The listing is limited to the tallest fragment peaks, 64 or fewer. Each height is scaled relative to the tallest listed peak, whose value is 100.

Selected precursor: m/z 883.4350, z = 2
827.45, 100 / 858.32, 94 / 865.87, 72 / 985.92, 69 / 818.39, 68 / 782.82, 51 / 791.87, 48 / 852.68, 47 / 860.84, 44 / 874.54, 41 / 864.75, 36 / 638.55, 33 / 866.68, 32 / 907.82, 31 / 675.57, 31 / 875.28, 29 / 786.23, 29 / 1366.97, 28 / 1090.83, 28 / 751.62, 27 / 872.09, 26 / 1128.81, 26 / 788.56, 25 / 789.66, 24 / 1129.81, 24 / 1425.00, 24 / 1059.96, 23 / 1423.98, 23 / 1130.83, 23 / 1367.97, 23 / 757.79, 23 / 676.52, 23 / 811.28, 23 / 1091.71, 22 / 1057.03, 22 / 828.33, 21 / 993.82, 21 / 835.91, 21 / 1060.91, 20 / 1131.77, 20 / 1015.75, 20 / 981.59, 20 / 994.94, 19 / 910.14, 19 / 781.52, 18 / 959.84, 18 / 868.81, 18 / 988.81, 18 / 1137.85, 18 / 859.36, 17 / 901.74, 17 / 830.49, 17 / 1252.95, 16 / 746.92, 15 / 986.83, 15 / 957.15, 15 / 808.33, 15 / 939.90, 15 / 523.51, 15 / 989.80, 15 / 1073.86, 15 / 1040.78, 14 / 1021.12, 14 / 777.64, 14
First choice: [Acetyl]-AAGTGPFEEIIDGGVYK (near certain, 99%)
Explained intensity: 20%
Cleavages seen: 8 of 16
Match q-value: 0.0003
Protein match: NADP-dependent glyceraldehyde-3-phosphate dehydrogenase (SELMODRAFT_270375, D8QWI7)
Taxon: Selaginella moellendorffii
Measured neutral mass: 1764.855 Da
Order taken from the database: A1-A2, G3-T4, P6-E8, G13-K17
What each peak is:
523.51 y5
638.55 y6
751.62 y7
791.87 y15++
864.75 y8
874.54 precursor-H2O++
993.82 y9
1015.75 b10
1128.81 b11
1366.97 y12
1367.97 y12 13C
1423.98 y13
1425.00 y13 13C

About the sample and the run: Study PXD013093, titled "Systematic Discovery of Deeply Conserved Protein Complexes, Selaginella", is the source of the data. The sample was sourced from Selaginella moellendorffii. The peptides result from digestion with trypsin. The instrument in this experiment was Orbitrap Fusion Lumos. Expect fragment mass errors of up to 0.5 m/z.